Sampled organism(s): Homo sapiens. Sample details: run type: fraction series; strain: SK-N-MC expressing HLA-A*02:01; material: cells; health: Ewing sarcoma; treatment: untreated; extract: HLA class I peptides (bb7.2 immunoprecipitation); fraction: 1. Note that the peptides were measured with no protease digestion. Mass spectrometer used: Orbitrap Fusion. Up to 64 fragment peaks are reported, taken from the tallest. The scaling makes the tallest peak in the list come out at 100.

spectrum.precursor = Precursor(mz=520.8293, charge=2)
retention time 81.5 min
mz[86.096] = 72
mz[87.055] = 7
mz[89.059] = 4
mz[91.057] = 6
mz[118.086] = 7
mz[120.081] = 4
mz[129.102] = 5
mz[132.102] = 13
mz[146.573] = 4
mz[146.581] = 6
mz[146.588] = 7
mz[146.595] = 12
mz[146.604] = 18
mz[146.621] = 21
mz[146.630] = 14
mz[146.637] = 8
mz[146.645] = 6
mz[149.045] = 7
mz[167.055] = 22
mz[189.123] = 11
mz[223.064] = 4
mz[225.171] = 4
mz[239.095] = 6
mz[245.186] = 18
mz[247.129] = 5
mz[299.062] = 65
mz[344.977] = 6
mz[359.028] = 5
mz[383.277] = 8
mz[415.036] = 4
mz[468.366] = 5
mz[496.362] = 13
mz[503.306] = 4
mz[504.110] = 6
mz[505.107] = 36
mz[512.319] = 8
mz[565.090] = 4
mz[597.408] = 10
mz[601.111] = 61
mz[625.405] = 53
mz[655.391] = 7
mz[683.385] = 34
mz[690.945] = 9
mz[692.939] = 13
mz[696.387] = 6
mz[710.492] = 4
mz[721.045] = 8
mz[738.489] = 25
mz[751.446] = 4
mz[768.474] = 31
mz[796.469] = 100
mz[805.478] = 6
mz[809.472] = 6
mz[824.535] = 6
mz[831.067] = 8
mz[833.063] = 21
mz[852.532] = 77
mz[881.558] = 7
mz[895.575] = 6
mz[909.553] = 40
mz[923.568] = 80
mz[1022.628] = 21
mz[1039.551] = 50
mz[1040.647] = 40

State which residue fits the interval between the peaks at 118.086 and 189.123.
Peak-to-peak difference 71.037; matches alanine (A), residue mass 71.037.

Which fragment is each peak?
[(86.096, "L/I immonium"), (87.055, "N immonium"), (118.086, "y1"), (189.123, "y2"), (383.277, "b3"), (468.366, "a4"), (496.362, "b4"), (512.319, "precursor-NH3^2+"), (597.408, "a5"), (625.405, "b5"), (710.492, "a6"), (738.489, "b6"), (824.535, "a7"), (852.532, "b7"), (895.575, "a8"), (923.568, "b8"), (1040.647, "precursor")]

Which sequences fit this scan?
  RLLLELNAV - secure

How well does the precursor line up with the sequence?
The mass error is +4.9 ppm, as the calculated m/z is 520.8268.

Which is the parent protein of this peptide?
Paxillin (PXN, P49023), residues 147 to 155.

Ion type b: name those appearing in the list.
b3, b4, b5, b6, b7 and b8.